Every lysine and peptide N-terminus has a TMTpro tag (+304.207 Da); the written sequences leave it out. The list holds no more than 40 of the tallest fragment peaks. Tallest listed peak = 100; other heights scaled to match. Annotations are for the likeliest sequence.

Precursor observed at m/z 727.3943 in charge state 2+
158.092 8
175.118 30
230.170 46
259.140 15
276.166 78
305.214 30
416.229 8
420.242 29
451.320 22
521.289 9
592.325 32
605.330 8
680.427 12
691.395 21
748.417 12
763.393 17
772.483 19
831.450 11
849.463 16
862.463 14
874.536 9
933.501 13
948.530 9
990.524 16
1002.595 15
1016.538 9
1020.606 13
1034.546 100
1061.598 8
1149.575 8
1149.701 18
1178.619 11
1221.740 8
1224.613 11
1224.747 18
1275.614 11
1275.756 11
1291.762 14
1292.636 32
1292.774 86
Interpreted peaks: y1 +R at 175.118, y2 +T at 276.166, y5 +VTE at 605.330, y7 +GT at 763.393, y8 +V at 862.463, y9 +A at 933.501, y10 +T at 1034.546, b1 +D at 420.242, b2 +T at 521.289, b3 +A at 592.325, b4 +V at 691.395, b5 +G at 748.417, b6 +T at 849.463, b7 +V at 948.530, b9 +TE at 1178.619, y1-NH3 at 158.092, y2-NH3 at 259.140, y10-H2O at 1016.538, b6-H2O at 831.450, whole tag at 305.214
Call: DTAVGTVTETR (confidence 99%)
PTMs: only the fixed ones | Theoretical neutral mass: 1452.7745 Da | Share of listed intensity explained: 55% | Bonds covered: 9 of 10 | Observed mass: 1452.774 Da

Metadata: The biological material was derived from Mus musculus. Recorded for this sample: strain: C57BL/6J; genotype: wild type; mixed in run: ages 6, 15, 24 and 30 months. Proteolytic enzyme: trypsin. Measured on Orbitrap Fusion Lumos.